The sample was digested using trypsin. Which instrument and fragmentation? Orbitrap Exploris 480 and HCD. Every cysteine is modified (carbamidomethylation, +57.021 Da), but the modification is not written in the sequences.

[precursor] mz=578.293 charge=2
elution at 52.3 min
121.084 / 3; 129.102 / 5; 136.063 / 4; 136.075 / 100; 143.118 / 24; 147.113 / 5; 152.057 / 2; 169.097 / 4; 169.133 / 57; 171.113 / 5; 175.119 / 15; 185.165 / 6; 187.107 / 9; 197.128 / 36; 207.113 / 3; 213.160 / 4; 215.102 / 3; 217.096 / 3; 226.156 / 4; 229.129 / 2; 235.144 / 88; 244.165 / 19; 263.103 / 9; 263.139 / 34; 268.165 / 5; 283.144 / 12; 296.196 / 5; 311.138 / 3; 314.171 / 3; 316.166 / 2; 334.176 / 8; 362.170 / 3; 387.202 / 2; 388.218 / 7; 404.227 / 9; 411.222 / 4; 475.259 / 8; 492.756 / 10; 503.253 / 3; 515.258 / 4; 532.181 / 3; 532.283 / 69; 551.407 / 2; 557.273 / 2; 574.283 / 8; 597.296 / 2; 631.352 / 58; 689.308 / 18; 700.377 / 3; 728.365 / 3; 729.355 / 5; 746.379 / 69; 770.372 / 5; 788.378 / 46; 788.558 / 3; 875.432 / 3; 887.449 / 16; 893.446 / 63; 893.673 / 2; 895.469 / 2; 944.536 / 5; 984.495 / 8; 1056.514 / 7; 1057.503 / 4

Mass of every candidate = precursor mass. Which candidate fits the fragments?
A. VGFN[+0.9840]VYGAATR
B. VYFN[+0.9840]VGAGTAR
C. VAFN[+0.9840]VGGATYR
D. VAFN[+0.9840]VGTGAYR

VYFN[+0.9840]VGAGTAR, listed as B.

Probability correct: 99%
Peak labels:
mz,ion
136.075,imm(Y)
175.119,y1+
187.107,internal N[+0.9840]V-CO
215.102,internal N[+0.9840]V
229.129,y2-NH3+
235.144,a2+
263.103,internal FN[+0.9840]
263.139,b2+
283.144,internal YF-CO
311.138,internal YF
362.170,internal FN[+0.9840]V
387.202,y4-NH3+
404.227,y4+
475.259,y5+
515.258,y6-NH3+
532.283,y6+
631.352,y7+
728.365,y8-H2O+
729.355,y8-NH3+
746.379,y8+
875.432,y9-H2O+
893.446,y9+
1056.514,y10+